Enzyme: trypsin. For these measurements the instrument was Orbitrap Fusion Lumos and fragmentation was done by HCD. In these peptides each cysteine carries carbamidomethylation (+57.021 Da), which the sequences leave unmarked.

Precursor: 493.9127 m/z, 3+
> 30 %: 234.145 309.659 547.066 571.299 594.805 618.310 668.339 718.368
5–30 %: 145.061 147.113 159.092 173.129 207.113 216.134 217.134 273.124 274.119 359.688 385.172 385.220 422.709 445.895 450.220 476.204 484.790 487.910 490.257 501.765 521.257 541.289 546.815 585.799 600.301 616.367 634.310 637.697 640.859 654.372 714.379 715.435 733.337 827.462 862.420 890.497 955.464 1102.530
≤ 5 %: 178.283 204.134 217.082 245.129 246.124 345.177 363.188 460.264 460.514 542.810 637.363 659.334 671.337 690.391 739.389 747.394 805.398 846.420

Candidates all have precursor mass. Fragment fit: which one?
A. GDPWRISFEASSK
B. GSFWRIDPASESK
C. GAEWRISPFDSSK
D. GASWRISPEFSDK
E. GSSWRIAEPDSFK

B, sequence GSFWRIDPASESK.

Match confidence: 99%
Matched peaks: 145.061 (b(2)+); 147.113 (y(1)+); 159.092 (immonium W); 216.134 (y(2)-H2O+); 217.082 (int. SE); 234.145 (y(2)+); 274.119 (b(3)-H2O+); 309.659 (y(6)++); 345.177 (y(3)-H2O+); 363.188 (y(3)+); 385.172 (int. PASE); 385.220 (int. RID); 422.709 (b(7)-H2O++); 445.895 (y(11)+++); 450.220 (y(4)+); 487.910 (precursor-H2O+++); 490.257 (int. FWR); 501.765 (y(9)++); 521.257 (y(5)+); 571.299 (int. WRID); 585.799 (y(10)-H2O++); 594.805 (y(10)++); 600.301 (y(6)-H2O+); 618.310 (y(6)+); 634.310 (b(5)+); 659.334 (y(11)-H2O++); 668.339 (y(11)++); 733.337 (y(7)+); 747.394 (b(6)+); 846.420 (y(8)+); 862.420 (b(7)+)
Probably mixed in: TVLRDEIIAWHK, 3+, precursor 494.28. Ions: 541.289 (y(4)+); 654.372 (y(5)+); 714.379 (b(6)+); 827.462 (b(7)+)